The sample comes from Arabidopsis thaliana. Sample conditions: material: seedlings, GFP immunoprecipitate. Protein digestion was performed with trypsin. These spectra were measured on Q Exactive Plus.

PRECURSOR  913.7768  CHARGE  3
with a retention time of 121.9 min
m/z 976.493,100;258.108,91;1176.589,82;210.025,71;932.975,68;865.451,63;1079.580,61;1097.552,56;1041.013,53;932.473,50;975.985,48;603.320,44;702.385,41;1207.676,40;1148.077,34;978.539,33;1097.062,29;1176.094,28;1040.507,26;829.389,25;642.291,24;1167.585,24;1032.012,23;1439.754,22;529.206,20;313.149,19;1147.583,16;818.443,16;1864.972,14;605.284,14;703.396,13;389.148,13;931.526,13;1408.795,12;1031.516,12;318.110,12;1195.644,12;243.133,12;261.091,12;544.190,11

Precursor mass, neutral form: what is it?
By the relation M = (m/z − 1.00728) × 3, M is 2738.309 Da.

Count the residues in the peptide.
The peptide is 26 residues long.

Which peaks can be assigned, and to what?
603.320 is y6; 702.385 is y7; 865.451 is y8; 978.539 is y9; 1079.580 is y10; 1207.676 is y11; 932.473 is y17²⁺; 975.985 is y18²⁺; 1040.507 is y19²⁺; 1097.062 is y20²⁺; 1147.583 is y21²⁺; 1176.094 is y22²⁺; 258.108 is b3; 389.148 is b4; 1031.516 is y19-H2O²⁺; 1032.012 is y19-NH3²⁺; 1167.585 is y22-NH3²⁺; 529.206 is b6-H2O; 642.291 is b7-H2O; 243.133 is int. LE; 261.091 is int. EM; 318.110 is int. GEM; 544.190 is int. PDDES; 932.975 is y17²⁺ isotope; 976.493 is y18²⁺ isotope; 1041.013 is y19²⁺ isotope; 1148.077 is y21²⁺ isotope

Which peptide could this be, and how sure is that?
AGEMGTLESPDDESIKTLYVGGLNSR
Confidence: 0.99
Next best: n/a